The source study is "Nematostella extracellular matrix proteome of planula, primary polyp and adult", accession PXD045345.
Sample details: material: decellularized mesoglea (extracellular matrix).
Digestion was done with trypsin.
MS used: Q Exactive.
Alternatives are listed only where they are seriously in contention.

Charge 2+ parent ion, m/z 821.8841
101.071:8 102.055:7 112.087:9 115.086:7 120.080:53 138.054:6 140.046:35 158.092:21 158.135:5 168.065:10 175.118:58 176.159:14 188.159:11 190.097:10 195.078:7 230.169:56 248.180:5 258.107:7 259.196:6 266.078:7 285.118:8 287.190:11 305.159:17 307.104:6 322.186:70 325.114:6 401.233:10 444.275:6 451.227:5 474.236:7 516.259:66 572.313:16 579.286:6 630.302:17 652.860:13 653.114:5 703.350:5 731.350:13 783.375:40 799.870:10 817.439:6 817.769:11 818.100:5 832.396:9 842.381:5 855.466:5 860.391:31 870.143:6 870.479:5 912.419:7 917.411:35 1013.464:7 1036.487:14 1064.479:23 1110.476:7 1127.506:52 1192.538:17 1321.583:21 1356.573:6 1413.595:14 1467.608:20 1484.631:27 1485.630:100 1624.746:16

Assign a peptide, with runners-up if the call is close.
(tmt)-GNDNTEGFQEFR [near certain]

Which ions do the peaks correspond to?
101.071 -> imm. Q | 102.055 -> imm. E | 112.087 -> imm. R-NH3 | 120.080 -> imm. F | 158.092 -> y1-NH3 | 175.118 -> y1 | 230.169 -> cleaved tag | 258.107 -> int QE | 259.196 -> a1 | 287.190 -> b1 | 305.159 -> y2-NH3 | 322.186 -> y2 | 401.233 -> b2 | 451.227 -> y3 | 516.259 -> b3 | 579.286 -> y4 | 630.302 -> b4 | 703.350 -> a5 | 731.350 -> b5 | 783.375 -> y6 | 832.396 -> a6 | 842.381 -> b6-H2O | 860.391 -> b6 | 912.419 -> y7 | 917.411 -> b7 | 1013.464 -> y8 | 1036.487 -> a8 | 1064.479 -> b8 | 1110.476 -> y9-NH3 | 1127.506 -> y9 | 1192.538 -> b9 | 1321.583 -> b10 | 1356.573 -> y11

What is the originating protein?
phosphatidylinositol 3-kinase (NEMVEDRAFT_v1g242402, A7S2J3), residues 944 to 955.

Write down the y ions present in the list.
y1, y2, y3, y4, y6, y7, y8, y9 and y11.

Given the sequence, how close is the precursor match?
Using the theoretical m/z of 821.8866, one obtains an error of -3.0 ppm.

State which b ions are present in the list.
b1, b2, b3, b4, b5, b6, b7, b8, b9 and b10.